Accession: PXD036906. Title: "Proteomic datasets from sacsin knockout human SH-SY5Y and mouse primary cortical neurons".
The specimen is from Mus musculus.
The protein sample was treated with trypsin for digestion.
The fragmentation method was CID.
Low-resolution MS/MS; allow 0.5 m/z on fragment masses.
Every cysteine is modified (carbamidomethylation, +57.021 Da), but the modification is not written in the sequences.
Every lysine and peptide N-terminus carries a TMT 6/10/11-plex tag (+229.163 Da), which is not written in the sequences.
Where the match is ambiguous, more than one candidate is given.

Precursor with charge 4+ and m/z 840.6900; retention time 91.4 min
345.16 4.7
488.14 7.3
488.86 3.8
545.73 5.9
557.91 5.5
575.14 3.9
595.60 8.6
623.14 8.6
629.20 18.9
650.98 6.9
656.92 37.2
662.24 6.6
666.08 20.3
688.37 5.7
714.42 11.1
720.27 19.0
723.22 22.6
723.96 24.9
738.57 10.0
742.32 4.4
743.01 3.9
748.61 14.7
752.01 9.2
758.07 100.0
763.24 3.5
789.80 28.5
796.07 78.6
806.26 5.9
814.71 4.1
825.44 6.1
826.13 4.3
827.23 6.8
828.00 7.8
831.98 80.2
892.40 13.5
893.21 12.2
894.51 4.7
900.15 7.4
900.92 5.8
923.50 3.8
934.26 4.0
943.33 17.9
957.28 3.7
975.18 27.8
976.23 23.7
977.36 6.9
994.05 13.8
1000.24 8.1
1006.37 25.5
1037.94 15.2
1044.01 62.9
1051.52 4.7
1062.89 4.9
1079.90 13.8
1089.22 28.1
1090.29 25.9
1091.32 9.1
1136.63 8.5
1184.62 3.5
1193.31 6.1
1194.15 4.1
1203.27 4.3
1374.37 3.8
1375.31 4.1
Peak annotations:
y3+ +IGR 345.16
y5+ +TE 575.14
y6+ +S 662.24
y7+ +T 763.24
y9+ +PD 975.18
y9++ 488.14
y10+ +N 1089.22
y13+ +N(+0.98)GI 1374.37
b10++ 666.08
b11++ +D 723.22
b15++ 892.40
b16++ +T 943.33
b16+++ 629.20
b19++ +TN(+0.98)G 1079.90
b20+++ +I 758.07
b21+++ +N 796.07
b28+++ 1044.01
y9-H2O+ 957.28
y20-H2O++ 1006.37
a5+ or b19+++ 720.27
y13+ isotope 1375.31
Likeliest peptide: HRPGAQEVLIDPGALTTN(+0.98)GINPDTSTEIGR
Estimated confidence: possible
Could also be: HRPGAQEVLIDPGALTTNGIN(+0.98)PDTSTEIGR - unlikely; HRPGAQ(+0.98)EVLIDPGALTTNGINPDTSTEIGR - unlikely
Neutral mass: 3358.731 Da